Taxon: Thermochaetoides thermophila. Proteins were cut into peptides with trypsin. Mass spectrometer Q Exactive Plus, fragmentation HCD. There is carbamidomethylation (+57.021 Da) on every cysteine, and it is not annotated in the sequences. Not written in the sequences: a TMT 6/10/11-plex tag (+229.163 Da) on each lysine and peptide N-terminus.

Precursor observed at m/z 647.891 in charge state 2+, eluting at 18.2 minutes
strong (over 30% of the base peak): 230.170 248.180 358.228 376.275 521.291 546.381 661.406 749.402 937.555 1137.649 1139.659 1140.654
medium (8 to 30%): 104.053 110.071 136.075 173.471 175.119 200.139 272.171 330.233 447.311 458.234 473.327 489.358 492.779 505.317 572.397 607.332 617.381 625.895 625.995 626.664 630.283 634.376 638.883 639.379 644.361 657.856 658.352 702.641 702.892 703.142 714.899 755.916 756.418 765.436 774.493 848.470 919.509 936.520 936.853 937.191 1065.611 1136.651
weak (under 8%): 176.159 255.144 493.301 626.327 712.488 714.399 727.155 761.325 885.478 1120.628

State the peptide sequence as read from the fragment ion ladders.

With m/z 647.891 and charge 2+, the precursor has a neutral mass of 1293.767 Da.

y series (read from the C-terminus; start 19.018, water plus a proton):
y1 376.275: +357.257 = K(+229.16)
y2 447.311: +71.036 = A
y3 546.381: +99.070 = V
y4 661.406: +115.025 = D
y5 774.493: +113.087 = L/I
y6 937.555: +163.062 = Y
The gap from the last y ion to the whole peptide (MH+) is 357.22, which corresponds to Q with the terminal +229.16

With a proton (1.007) as the starting point, the b ladder from the N-terminus reads:
b1 358.228: +357.221 = Q with the terminal +229.16
b2 521.291: +163.063 = Y
b3 634.376: +113.085 = L/I
b4 749.402: +115.026 = D
b5 848.470: +99.068 = V
b6 919.509: +71.039 = A
MH+ minus water minus the last b ion: 357.26 = K(+229.16)

The peptide that matches is QYIDVAK, with a calculated mass of 1293.770 Da. These steps cannot tell L from I.

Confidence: 99%
Peaks accounted for: 376.275 [y1]; 447.311 [y2]; 546.381 [y3]; 661.406 [y4]; 774.493 [y5]; 937.555 [y6]; 358.228 [b1]; 521.291 [b2]; 634.376 [b3]; 749.402 [b4]; 848.470 [b5]; 919.509 [b6]; 330.233 [a1]; 493.301 [a2]; 638.883 [parent-H2O(2+)]; 639.379 [parent-NH3(2+)]; 136.075 [immonium Y]; 230.170 [tag ion]